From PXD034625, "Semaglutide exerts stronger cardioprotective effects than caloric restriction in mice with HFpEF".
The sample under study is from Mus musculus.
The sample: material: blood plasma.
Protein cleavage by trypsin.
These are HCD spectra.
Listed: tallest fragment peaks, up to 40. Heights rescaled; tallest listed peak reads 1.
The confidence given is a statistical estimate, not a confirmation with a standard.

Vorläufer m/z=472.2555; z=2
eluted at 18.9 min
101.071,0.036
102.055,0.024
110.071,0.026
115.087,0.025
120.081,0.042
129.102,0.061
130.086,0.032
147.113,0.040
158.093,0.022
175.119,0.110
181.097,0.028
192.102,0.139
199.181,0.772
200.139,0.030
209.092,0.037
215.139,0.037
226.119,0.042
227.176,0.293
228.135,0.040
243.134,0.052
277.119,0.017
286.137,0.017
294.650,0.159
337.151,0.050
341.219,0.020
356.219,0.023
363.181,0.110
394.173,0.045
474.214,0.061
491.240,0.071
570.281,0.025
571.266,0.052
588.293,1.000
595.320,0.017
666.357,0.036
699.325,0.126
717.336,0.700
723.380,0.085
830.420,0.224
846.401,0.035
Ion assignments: y5 = 588.293 | a2 = 199.181 | y6 = 717.336 | b2 = 227.176 | y7 = 830.420 | y5^2+ = 294.650 | y6-H2O = 699.325 | y1 = 175.119 | y3 = 363.181 | y4 = 491.240 | y4-NH3 = 474.214 | internal IE = 243.134 | y5-NH3 = 571.266 | internal PQ = 226.119 | internal IE-CO = 215.139 | imm Q = 101.071 | imm E = 102.055 | b3 = 356.219 | y1-NH3 = 158.093 | y5-NH3^2+ = 286.137
Sequence: IIEPQGMR
Confidence in the match: 0.99
Modifications: none | Calculated mass: 942.4957 Da | Precursor mass error: +0.8 ppm | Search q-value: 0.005 | Source protein: Inter-alpha-trypsin inhibitor heavy chain H2 (Itih2, Q61703) | Protein positions: 215-222 | Observed mass: 942.496 Da | Cleavage: one end was not made by the enzyme